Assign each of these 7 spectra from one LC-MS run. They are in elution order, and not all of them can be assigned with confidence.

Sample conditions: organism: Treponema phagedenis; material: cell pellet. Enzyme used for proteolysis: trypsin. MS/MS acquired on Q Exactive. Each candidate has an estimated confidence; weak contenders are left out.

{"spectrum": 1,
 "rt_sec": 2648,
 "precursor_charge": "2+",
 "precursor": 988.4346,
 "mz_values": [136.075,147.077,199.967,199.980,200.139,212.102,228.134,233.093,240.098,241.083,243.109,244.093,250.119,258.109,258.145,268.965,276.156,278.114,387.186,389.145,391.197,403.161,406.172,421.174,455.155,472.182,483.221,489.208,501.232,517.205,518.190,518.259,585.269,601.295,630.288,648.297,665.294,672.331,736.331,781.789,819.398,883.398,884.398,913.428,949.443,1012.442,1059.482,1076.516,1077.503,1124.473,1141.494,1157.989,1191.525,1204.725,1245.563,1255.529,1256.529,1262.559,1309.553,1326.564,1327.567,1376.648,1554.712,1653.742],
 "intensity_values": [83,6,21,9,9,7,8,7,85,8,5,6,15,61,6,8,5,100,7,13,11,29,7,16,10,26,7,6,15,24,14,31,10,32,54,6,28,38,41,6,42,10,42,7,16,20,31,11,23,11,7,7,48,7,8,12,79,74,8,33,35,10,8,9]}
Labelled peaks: 276.156 is y2 +EK | 518.259 is y4 +NQ | 665.294 is y5 +M[+15.9949] | 736.331 is y6 +A | 883.398 is y7 +F | 1012.442 is y8 +E | 1141.494 is y9 +Q[+0.9840] | 1255.529 is y10 +N | 1326.564 is y11 +A | 258.109 is b2 +EQ | 421.174 is b3 +Y | 648.297 is b5 +NL | 258.145 is y2-H2O | 387.186 is y3-NH3 | 501.232 is y4-NH3 | 601.295 is y5-CH4SO | 672.331 is y6-CH4SO | 819.398 is y7-CH4SO | 1191.525 is y10-CH4SO | 1262.559 is y11-CH4SO | 240.098 is b2-H2O | 241.083 is b2-NH3 | 403.161 is b3-H2O | 517.205 is b4-H2O | 518.190 is b4-NH3 | 630.288 is b5-H2O | 200.139 is internal-NL-CO | 228.134 is internal-NL | 243.109 is internal-NQ | 244.093 is internal-NQ[+0.9840] | 250.119 is internal-YN-CO | 278.114 is internal-YN | 391.197 is internal-YNL | 406.172 is internal-QYN | 136.075 is immonium Y | 884.398 is y7 iso1 | 1256.529 is y10 iso1 | 1327.567 is y11 iso1
Candidates, best first: {"EQYNLANQ[+0.9840]EFAM[+15.9949]NQEK via the M+2 peak": 0.60, "EQYNLAN[+0.9840]QEFAM[+15.9949]NQEK via the M+2 peak": 0.25}

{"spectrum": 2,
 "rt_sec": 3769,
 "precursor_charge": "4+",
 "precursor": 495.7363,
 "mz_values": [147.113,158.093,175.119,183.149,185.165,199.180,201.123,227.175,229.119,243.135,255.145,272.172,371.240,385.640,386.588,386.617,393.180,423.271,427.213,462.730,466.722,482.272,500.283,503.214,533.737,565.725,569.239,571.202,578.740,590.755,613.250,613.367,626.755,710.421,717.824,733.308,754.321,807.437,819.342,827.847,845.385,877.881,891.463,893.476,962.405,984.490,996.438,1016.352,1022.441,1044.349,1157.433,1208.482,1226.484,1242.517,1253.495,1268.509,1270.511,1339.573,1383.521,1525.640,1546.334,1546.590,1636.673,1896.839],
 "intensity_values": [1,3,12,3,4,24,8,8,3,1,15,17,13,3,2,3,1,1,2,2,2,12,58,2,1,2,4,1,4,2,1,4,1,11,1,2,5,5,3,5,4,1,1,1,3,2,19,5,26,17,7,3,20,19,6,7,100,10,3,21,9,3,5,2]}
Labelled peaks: 175.119 is y1 +R | 272.172 is y2 +P | 371.240 is y3 +V | 500.283 is y4 +E | 613.367 is y5 +I | 710.421 is y6 +P | 984.490 is y8 +C[+57.0215]N | 569.239 is y9++ +D[+37.9469] | 1268.509 is y10 +M | 1525.640 is y13 +SGL | 827.847 is y14++ +E | 227.175 is b2 +LI | 996.438 is b9 | 1270.511 is b11 +C[+57.0215]N | 158.093 is y1-NH3 | 255.145 is y2-NH3 | 482.272 is y4-H2O | 807.437 is y7-NH3 | 754.321 is y13-H2O++ | 1636.673 is y14-H2O | 819.342 is y14-NH3++ | 1253.495 is b11-NH3 | 199.180 is a2 | 1242.517 is a11 | 201.123 is internal-VE-CO | 229.119 is internal-VE | 243.135 is internal-IE
Candidates, best first: {"LIVESGLMDC[+57.0215]NPIEVPR + a calcium ion in place of two protons (+37.947 Da) (site open)": 0.90}

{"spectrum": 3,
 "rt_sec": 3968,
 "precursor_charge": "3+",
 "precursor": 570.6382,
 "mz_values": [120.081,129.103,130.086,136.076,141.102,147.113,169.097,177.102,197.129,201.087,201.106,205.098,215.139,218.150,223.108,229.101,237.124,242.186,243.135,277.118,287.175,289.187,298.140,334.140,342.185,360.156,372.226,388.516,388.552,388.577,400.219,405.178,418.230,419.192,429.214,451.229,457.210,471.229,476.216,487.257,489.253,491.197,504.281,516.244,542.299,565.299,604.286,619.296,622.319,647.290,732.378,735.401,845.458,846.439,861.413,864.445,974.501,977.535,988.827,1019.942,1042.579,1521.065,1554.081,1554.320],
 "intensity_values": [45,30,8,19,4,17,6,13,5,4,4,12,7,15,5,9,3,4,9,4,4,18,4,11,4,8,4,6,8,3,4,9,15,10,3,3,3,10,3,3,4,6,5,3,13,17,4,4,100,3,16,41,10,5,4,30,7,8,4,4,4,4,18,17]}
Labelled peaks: 147.113 is y1 +K | 218.150 is y2 +A | 289.187 is y3 +A | 418.230 is y4 +E | 565.299 is y5 +F | 622.319 is y6 +G | 735.401 is y7 +L | 864.445 is y8 +E | 977.535 is y9 +L | 242.186 is b2 +LK | 504.281 is b4 +DF | 732.378 is b6 +PM | 845.458 is b7 +L | 974.501 is b8 +E | 129.103 is y1-H2O | 130.086 is y1-NH3 | 400.219 is y4-H2O | 201.106 is y4-NH3++ | 846.439 is y8-H2O | 487.257 is b4-NH3 | 177.102 is internal-GF-CO | 201.087 is internal-EA | 205.098 is internal-GF | 215.139 is internal-LE-CO | 229.101 is internal-PM | 243.135 is internal-LE | 277.118 is internal-FE | 334.140 is internal-GFE | 342.185 is internal-PML | 360.156 is internal-DFP | 405.178 is internal-GFEA | 419.192 is internal-FEAA | 471.229 is internal-PMLE | 489.253 is internal-FPML | 491.197 is internal-DFPM | 120.081 is immonium F
Candidates, best first: {"LKDFPMLELGFEAAK via the M+1 peak": 0.99}
Mods: none

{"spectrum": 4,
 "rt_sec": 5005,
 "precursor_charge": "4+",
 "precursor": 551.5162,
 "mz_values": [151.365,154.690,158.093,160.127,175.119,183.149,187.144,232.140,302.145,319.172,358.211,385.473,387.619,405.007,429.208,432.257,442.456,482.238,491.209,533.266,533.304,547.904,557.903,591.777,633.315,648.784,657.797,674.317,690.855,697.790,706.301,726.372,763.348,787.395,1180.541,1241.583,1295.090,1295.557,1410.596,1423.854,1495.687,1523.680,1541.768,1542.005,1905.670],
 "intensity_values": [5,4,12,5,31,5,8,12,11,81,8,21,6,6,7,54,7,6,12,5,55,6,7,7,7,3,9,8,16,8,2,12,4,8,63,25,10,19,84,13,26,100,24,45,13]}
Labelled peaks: 175.119 is y1 +R | 232.140 is y2 +G | 319.172 is y3 +S | 432.257 is y4 +I | 533.304 is y5 +T | 674.317 is b6 | 787.395 is b7 +L | 1295.557 is b11 | 1410.596 is b12 +D | 1523.680 is b13 +I | 158.093 is y1-NH3 | 302.145 is y3-NH3 | 1495.687 is a13 | 358.211 is internal-PFL
Candidates, best first: {"DDAKPFLMPIEDIFTISGR with a calcium ion in place of two protons (+37.947 Da) (unlocalised)": 0.90}

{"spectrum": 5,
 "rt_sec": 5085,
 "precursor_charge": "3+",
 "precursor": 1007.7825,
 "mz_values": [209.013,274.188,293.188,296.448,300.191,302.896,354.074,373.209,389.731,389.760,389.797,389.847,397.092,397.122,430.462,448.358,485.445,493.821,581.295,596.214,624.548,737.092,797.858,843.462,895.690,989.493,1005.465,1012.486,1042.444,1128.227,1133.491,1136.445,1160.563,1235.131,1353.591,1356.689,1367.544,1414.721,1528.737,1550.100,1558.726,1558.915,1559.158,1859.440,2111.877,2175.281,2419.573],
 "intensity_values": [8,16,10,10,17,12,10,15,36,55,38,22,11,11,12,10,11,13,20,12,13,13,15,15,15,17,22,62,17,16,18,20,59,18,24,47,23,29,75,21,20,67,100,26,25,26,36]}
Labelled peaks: 274.188 is y2 +VR | 1012.486 is y9 | 1133.491 is b10 | 1353.591 is b12 +YG
Candidates, best first: {"MQQTGSHSYIYGFEESYGYNFGAEVR via the M+1 peak": 0.60}

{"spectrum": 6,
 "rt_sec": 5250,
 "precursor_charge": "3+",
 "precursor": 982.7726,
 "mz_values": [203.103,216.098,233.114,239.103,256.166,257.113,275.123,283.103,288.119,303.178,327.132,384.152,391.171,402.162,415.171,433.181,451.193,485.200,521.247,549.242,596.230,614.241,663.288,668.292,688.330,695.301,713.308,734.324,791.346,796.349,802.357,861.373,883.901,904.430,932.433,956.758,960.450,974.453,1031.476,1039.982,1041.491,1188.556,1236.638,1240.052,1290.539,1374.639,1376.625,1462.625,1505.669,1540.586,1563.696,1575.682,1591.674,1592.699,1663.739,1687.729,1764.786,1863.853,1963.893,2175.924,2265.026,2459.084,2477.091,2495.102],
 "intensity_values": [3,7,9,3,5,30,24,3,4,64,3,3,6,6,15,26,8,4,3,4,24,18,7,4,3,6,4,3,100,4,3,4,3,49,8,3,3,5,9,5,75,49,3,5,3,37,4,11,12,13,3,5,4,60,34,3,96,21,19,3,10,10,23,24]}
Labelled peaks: 861.373 is y17++ | 791.346 is b14++ | 216.098 is b4-NH3++ | 1563.696 is b14-H2O
Candidates, best first: {"M[+15.9949]ATKYVYFFGNGDADGDESMRAELGGK via the M+1 peak": 0.35}

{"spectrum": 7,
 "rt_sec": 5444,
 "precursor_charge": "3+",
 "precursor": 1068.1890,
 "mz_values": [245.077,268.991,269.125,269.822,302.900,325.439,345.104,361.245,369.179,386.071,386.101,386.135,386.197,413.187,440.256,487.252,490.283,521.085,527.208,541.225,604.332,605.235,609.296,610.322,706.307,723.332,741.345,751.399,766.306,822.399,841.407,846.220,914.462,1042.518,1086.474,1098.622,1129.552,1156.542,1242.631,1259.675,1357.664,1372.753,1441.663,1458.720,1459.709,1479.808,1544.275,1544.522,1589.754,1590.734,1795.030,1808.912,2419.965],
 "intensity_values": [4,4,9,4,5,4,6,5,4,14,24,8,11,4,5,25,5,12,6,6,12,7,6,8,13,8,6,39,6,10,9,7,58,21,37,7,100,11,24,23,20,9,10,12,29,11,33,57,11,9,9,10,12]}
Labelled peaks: 361.245 is y3 +TIK | 490.283 is y4 +E | 604.332 is y5 +N | 751.399 is y6 +F | 914.462 is y7 +Y | 1042.518 is y8 +Q | 1129.552 is y9 +S | 1242.631 is y10 +L | 1357.664 is y11 +D | 1458.720 is y12 +T | 345.104 is b4 | 541.225 is b6-H2O | 610.322 is internal-PLIGND
Candidates, best first: {"GDGDLTVSLPLIGNDEM[+15.9949]TDLSQYFNETIK via the M+1 peak": 0.85, "GDGDLTVSLPLIGN[+0.9840]DEM[+15.9949]TDLSQYFNETIK": 0.05}
Either deamidation, or the instrument picked a heavier isotope.
Mods: oxidation on M17